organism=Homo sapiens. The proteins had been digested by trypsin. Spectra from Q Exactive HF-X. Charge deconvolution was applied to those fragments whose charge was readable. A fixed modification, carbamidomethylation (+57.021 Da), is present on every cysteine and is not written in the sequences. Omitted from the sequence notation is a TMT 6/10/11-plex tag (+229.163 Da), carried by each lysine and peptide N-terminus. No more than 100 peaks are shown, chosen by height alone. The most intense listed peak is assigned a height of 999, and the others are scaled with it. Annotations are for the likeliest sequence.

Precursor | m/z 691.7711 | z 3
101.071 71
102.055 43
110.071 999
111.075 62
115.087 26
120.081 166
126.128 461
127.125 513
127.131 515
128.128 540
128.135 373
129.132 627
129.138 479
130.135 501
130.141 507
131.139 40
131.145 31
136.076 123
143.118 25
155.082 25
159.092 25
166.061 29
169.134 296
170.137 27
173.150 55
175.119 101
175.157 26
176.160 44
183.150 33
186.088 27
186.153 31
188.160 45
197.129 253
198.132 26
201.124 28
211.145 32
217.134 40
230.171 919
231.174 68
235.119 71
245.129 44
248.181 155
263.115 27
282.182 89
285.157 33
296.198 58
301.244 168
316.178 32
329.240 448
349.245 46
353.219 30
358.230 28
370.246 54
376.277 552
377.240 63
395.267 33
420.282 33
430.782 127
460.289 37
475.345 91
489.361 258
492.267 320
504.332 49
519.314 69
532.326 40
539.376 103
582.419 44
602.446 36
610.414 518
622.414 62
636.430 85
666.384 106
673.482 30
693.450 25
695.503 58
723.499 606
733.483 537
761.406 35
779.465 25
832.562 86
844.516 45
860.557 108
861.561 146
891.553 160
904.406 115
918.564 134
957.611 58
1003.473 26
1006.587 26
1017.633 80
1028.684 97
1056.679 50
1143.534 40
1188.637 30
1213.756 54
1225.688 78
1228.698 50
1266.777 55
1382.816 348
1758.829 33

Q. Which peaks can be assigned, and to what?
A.
376.277	y1 +K
489.361	y2 +L
636.430	y3 +F
733.483	y4 +P
918.564	y6 +GQ
1017.633	y7 +V
1213.756	y9 +PV
329.240	b1 +V
539.376	b3 +PL
610.414	b4 +A
723.499	b5 +L
860.557	b6 +H
430.782	b6++
957.611	b7 +P
1056.679	b8 +V
844.516	y5-NH3
301.244	a1
582.419	a4
695.503	a5
832.562	a6
1028.684	a8
169.134	int PV-CO
183.150	int PL-CO
186.088	int GQ
197.129	int PV
211.145	int PL
217.134	int PF-CO
235.119	int HP
245.129	int PF
282.182	int PLA
285.157	int VGQ
296.198	int PVV
353.219	int PVVG
395.267	int PLAL
532.326	int PLALH
101.071	imm Q
110.071	imm H
120.081	imm F
230.171	cleaved tag
126.128	reporter ion
127.125	reporter ion
127.131	reporter ion
128.128	reporter ion
128.135	reporter ion
129.132	reporter ion
129.138	reporter ion
130.135	reporter ion
130.141	reporter ion
131.139	reporter ion
131.145	reporter ion
111.075	imm H 13C
170.137	int PV-CO 13C
198.132	int PV 13C
231.174	cleaved tag 13C

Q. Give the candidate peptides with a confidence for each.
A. {"VPLALHPVVGQPFLK": 0.99}

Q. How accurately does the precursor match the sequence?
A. The error is -0.1 ppm relative to the theoretical m/z of 691.7711.